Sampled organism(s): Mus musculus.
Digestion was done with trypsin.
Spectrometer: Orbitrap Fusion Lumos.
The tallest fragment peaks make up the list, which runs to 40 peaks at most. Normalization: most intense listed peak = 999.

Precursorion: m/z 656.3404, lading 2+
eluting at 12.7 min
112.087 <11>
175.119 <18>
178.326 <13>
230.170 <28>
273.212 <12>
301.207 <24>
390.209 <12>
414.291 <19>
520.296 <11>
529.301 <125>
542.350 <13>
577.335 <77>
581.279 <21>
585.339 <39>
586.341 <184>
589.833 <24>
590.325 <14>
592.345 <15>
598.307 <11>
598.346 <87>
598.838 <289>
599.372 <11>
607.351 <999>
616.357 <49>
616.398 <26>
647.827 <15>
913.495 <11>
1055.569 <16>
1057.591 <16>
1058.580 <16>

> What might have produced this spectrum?
1. (tmt)-ALQGS(ph)RNTR [0.95]

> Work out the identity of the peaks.
112.09 immonium R-NH3; 175.12 y1; 230.17 whole tag; 273.21 a1; 301.21 b1; 390.21 y3; 414.29 b2; 520.30 b8-H3PO4(2+); 542.35 b3; 599.37 b4; 607.35 precursor-H3PO4(2+); 647.83 precursor-NH3(2+); 913.50 y8-H3PO4